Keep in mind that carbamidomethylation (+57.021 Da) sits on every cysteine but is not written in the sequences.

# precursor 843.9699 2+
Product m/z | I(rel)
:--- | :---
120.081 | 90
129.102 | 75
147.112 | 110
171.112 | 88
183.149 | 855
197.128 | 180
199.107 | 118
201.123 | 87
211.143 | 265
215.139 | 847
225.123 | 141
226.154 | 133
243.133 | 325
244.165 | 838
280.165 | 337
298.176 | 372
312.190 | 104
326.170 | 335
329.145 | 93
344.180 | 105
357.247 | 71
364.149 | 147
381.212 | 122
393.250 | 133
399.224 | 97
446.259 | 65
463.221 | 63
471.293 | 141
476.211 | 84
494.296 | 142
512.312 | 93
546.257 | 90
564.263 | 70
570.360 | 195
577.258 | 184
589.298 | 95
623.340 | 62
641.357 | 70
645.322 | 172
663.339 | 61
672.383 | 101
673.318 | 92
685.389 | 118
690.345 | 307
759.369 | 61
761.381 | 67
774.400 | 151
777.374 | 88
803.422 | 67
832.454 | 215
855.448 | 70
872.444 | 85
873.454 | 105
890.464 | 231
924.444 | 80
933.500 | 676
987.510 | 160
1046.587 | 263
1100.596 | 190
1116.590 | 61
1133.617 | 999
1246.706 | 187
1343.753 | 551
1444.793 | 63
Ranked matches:
#1 E(+14.02)VTPISITFDVNIPK [probable, 90%]
Modified residues: methylation on E1
Share of listed intensity explained: 74%
Bond coverage: 13 of 14
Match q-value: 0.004
Precursor neutral mass: 1685.925 Da
Annotation: F immonium at 120.08 | y1-H2O at 129.10 | y1 at 147.11 | int(TP-CO) at 171.11 | int(PI-CO) at 183.15 | int(TP) at 199.11 | int(VT) at 201.12 | int(PI) at 211.14 | a2 at 215.14 | b2-H2O at 225.12 | y2-H2O at 226.15 | b2 at 243.13 | y2 at 244.17 | int(VTP-H2O) at 280.17 | int(VTP) at 298.18 | int(TPI) at 312.19 | b3-H2O at 326.17 | int(DVN) at 329.15 | b3 at 344.18 | y3 at 357.25 | int(TFD) at 364.15 | int(TPIS) at 399.22 | int(TFDV) at 463.22 | y4 at 471.29 | int(FDVN) at 476.21 | y5 at 570.36 | b6-H2O at 623.34 | y12++ at 672.38 | y6 at 685.39 | y7 at 832.45 | y8 at 933.50 | y9 at 1046.59 | y10-NH3 at 1116.59 | y10 at 1133.62 | y11 at 1246.71 | y12 at 1343.75 | y13 at 1444.79

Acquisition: The specimen is from Mytilus edulis. The sample: material: digestive gland mitochondria; extract: phosphoprotein enrichment; treatment: hypoxia-reoxygenation (10 min anoxia, 15 min reoxygenation). Peptides were produced with trypsin as the protease. The peptides were measured on Q Exactive.